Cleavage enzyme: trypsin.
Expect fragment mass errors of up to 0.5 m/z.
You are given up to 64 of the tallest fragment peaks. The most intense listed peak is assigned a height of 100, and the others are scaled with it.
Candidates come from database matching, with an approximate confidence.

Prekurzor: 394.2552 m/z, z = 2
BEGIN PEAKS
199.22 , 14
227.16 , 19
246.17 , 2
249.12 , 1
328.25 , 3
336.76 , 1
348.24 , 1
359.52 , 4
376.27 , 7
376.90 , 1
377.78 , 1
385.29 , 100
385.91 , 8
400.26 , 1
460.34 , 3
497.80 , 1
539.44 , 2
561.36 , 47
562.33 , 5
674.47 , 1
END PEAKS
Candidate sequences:
  LLTTLAR	fairly high
PTMs: none | Calculated monoisotopic mass: 786.4963 Da | Intensity explained: 87% | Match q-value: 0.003 | Observed mass: 786.496 Da | Order not shown by the fragments: T4-L5, A6-R7
Fragment matches:
BEGIN PEAKS
199.22 , 14 a2
227.16 , 19 b2
246.17 , 2 y2
249.12 , 1 ?
328.25 , 3 b3
336.76 , 1 ?
348.24 , 1 ?
359.52 , 4 ?
376.27 , 7 ?
376.90 , 1 ?
377.78 , 1 ?
385.29 , 100 prec-18^2
385.91 , 8 ?
400.26 , 1 ?
460.34 , 3 y4
497.80 , 1 ?
539.44 , 2 ?
561.36 , 47 y5
562.33 , 5 y5 iso1
674.47 , 1 ?
END PEAKS